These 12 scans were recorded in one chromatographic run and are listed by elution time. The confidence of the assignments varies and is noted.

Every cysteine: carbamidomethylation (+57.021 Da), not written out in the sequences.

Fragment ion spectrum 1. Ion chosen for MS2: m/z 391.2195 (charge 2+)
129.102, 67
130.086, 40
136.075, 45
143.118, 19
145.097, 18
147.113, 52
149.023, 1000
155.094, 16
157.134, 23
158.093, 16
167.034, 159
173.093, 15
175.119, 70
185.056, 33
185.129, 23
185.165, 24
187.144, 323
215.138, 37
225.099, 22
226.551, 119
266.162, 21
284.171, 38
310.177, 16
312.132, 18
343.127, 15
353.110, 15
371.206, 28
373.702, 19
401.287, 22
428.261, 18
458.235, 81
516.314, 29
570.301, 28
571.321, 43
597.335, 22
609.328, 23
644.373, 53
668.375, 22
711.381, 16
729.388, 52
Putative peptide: GHADLLR [0.35]; something unlisted [0.65]
What each peak is:
y1-NH3	158.093
y1	175.119
y3	401.287
y4	516.314

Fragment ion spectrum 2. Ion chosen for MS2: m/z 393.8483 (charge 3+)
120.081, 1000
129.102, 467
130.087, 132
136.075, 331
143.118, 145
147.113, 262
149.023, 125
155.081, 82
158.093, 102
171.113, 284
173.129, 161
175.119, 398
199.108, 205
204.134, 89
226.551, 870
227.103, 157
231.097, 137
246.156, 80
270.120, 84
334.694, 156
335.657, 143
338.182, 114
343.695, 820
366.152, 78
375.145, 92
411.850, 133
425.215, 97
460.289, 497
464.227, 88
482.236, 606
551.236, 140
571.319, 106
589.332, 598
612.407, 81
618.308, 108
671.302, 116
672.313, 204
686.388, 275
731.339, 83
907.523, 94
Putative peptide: GQHGGGGFGSYR [0.90]
Backbone bonds with an ion: 5 of 11
What each peak is:
Imm-F	120.081
Imm-Y	136.075
a2	158.093
y1	175.119
y2	338.182
y3	425.215
y4-H2O	464.227
y4	482.236
b7	551.236

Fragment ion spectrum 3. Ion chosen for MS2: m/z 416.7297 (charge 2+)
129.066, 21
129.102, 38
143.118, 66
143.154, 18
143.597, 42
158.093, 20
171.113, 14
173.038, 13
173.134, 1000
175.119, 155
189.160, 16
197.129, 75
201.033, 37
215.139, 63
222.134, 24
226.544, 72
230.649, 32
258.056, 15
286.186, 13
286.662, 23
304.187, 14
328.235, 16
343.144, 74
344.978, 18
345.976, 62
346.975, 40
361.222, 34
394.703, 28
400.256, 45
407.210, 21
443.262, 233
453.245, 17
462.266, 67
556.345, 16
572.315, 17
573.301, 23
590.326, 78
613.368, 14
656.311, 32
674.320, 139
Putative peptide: EIQTSVR [0.85]; something unlisted [0.15]
Backbone bonds with an ion: 4 of 6
What each peak is:
y1-NH3	158.093
y1	175.119
a2	215.139
y5-H2O²⁺	286.662
y3	361.222
y4	462.266
y5-H2O	572.315
y5-NH3	573.301
y5	590.326

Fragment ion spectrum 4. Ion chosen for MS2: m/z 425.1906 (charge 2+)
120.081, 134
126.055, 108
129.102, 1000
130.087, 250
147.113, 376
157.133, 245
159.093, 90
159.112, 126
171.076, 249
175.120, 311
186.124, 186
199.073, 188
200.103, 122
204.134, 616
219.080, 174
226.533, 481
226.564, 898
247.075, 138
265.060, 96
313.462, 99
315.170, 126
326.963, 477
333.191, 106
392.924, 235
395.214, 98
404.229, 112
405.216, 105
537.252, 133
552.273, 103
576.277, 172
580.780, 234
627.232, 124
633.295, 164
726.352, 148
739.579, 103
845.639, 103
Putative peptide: ESGGDAWK [0.90]
Backbone bonds with an ion: 5 of 7
What each peak is:
y1-H2O	129.102
y1-NH3	130.087
y1	147.113
Imm-W	159.093
b2-H2O	199.073
y2	333.191
y3	404.229
y5	576.277
y6	633.295

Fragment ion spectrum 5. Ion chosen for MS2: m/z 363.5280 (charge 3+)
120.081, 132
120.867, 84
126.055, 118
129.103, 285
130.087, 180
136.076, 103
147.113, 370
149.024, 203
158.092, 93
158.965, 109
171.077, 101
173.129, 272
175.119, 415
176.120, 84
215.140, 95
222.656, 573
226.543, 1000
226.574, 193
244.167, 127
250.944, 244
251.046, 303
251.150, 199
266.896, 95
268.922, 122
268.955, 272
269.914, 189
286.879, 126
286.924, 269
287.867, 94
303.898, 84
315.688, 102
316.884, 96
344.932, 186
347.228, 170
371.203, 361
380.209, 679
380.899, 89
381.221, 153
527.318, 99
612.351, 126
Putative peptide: no confident match

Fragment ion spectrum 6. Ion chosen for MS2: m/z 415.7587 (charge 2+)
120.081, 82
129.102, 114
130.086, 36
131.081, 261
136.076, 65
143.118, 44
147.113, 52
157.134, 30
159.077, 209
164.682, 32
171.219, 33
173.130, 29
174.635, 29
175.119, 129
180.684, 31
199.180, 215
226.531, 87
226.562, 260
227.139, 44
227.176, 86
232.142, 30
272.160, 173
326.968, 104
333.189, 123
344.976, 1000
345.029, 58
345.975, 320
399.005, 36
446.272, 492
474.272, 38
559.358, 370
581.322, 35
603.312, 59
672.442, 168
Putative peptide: not identified

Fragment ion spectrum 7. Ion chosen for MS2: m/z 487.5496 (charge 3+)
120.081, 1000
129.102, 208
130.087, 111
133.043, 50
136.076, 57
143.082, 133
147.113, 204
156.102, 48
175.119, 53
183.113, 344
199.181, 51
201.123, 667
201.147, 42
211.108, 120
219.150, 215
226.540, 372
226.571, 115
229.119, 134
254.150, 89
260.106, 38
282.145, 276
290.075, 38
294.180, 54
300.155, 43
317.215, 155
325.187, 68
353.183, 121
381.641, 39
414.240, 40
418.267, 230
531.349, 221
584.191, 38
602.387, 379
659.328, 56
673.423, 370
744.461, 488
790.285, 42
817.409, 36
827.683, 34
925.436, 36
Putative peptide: FVCEEHYAMFK [0.75]; something unlisted [0.25]
What each peak is:
Imm-F	120.081
y1-H2O	129.102
y1-NH3	130.087
Imm-C(cam)	133.043
Imm-Y	136.076
y1	147.113
a2	219.150
y2	294.180
y5	659.328
y7	925.436
Likely co-fragmented peptide: EVAAALTGLK, 2+, precursor 486.79. Ions: b2 229.119, b3 300.155, y4 418.267, y5 531.349, y6 602.387, y7 673.423, y8 744.461

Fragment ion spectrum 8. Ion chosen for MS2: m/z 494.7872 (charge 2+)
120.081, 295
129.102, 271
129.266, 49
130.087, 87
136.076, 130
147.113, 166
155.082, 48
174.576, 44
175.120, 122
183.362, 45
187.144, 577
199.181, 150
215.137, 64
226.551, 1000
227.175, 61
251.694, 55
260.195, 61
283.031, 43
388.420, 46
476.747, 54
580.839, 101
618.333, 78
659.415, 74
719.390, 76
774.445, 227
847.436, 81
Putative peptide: TIDSLAQLK [0.80]; something unlisted [0.20]
What each peak is:
y1-H2O	129.102
y1-NH3	130.087
y1	147.113
a2	187.144
b2	215.137
y2	260.195
y6	659.415
y7	774.445

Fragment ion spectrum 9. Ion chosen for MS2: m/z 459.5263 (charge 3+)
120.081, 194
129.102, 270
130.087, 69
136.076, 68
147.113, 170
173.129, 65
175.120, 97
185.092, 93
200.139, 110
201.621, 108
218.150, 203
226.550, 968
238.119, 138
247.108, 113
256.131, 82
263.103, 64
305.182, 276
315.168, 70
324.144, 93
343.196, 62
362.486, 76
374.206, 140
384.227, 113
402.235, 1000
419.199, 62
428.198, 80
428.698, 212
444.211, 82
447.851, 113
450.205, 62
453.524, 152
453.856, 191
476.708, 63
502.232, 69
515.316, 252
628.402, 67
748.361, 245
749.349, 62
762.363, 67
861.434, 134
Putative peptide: no confident match
Part of the spectrum fits: VKDFEEILPSAK, 3+, precursor 459.25. Ions: y1 147.113, y2 218.150, y3 305.182, b3 343.196, y4 402.235, y5 515.316, y6 628.402, b7 861.434

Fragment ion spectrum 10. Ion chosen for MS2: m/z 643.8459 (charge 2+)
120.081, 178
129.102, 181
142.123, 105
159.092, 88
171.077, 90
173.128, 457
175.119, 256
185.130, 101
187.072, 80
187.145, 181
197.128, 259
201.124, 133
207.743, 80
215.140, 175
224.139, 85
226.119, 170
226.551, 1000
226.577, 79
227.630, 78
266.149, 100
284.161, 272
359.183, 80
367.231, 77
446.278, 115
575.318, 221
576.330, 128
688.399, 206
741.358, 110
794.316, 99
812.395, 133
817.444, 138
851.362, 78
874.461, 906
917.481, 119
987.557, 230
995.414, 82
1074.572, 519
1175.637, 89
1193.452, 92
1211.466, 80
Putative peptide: unassigned

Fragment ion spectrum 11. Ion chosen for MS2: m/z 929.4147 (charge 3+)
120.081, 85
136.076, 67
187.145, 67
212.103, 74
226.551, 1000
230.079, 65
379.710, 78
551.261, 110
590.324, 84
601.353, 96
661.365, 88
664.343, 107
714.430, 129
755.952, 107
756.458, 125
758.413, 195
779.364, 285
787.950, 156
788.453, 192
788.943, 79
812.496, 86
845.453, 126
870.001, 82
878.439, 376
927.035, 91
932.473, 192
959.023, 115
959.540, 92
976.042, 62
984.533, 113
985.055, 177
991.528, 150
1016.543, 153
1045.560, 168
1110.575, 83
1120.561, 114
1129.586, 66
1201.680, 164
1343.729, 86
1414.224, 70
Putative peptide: not identified

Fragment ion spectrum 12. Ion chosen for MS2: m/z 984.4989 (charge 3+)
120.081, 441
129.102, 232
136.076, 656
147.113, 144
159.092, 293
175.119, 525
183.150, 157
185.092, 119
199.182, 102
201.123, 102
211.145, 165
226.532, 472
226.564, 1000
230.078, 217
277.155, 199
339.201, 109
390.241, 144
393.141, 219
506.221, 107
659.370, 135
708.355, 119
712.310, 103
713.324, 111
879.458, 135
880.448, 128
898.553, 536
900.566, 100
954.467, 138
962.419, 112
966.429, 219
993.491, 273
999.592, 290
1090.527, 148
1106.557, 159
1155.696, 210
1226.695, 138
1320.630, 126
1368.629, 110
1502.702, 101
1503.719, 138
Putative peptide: DNYLFGATTDQAVAEEAGVTPPAIVVFR [0.90]
Backbone bonds with an ion: 7 of 27
What each peak is:
Imm-F	120.081
Imm-Y	136.076
y1	175.119
b2	230.078
b3	393.141
b4	506.221
y8	898.553
b9-NH3	966.429
y9	999.592
y11	1155.696

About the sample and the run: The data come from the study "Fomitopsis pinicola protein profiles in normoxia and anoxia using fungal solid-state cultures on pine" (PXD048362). The sample was taken from Fomitopsis pinicola. The sample was digested using trypsin. Acquisition instrument: Orbitrap Exploris 480.